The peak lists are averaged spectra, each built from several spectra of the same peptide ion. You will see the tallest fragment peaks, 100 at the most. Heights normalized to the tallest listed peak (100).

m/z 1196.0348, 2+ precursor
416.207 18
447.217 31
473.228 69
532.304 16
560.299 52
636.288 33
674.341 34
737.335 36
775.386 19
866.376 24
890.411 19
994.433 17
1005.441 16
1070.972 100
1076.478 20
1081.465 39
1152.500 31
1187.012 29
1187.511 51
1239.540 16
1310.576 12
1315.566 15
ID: YSPVLNTDDAYASQETYGPDGK
Probability: 99%
Modifications: none | Elemental formula: C104H151N25O40 | Calculated monoisotopic mass: 2390.0550 Da | Backbone bonds with an ion: 16 of 21 | From protein: 4-hydroxy-7-methoxy-3-oxo-3,4-dihydro-2H-1,4-benzoxazin-2-yl glucoside beta-D-glucosidase 2, chloroplastic (GLU2, Q41761) | Residues: 398-419
Matched peaks:
416.21,y(4)
447.22,b(4)
473.23,y(5)
532.30,a(5)
560.30,b(5)
636.29,y(6)
674.34,b(6)
737.34,y(7)
775.39,b(7)
866.38,y(8)
890.41,b(8)
994.43,y(9)
1005.44,b(9)
1070.97,y(20)^2
1076.48,b(10)
1081.47,y(10)
1152.50,y(11)
1187.01,precursor-H2O^2
1187.51,precursor-NH3^2
1239.54,b(11)
1310.58,b(12)
1315.57,y(12)

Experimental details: The analysed material came from Zea mays. Ions fragmented via CID.